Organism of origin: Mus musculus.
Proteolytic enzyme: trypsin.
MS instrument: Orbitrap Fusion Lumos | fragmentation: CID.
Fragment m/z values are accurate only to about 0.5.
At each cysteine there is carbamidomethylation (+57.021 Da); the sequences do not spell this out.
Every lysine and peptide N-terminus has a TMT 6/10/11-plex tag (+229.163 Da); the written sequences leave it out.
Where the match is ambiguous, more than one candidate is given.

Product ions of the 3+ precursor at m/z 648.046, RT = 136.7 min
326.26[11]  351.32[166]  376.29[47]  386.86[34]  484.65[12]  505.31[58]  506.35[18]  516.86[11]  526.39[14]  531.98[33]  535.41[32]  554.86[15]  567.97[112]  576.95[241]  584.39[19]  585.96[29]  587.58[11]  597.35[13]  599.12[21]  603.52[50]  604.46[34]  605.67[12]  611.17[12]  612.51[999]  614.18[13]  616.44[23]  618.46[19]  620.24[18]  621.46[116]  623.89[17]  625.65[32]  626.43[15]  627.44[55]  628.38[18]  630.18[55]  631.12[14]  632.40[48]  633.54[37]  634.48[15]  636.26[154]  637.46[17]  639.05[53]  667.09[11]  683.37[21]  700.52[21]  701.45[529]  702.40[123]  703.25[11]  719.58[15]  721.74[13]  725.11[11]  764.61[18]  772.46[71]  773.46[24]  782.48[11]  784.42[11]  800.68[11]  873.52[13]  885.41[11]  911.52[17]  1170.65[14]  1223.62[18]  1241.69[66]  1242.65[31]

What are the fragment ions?
- y_4++, 351.32
- y_1, 376.29
- y_5++, 386.86
- y_2, 505.31
- y_2 iso1, 506.35
- b_9++, 535.41
- b_10-H2O++, 576.95
- b_10++, 585.96
- b_11-H2O++, 612.51
- b_11++ or y_10-H2O++, 621.46
- y_4, 701.45
- y_4 iso1, 702.40
- y_5, 772.46
- y_5 iso1, 773.46
- b_11, 1241.69

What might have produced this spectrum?
#1 LGPVSVEGTTAPVEK [0.99]

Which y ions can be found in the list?
y1, y2, y4 and y5.

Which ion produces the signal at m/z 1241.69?
The ion b_11 accounts for m/z 1241.69: the first 11 residues (LGPVSVEGTTA), charge 1+.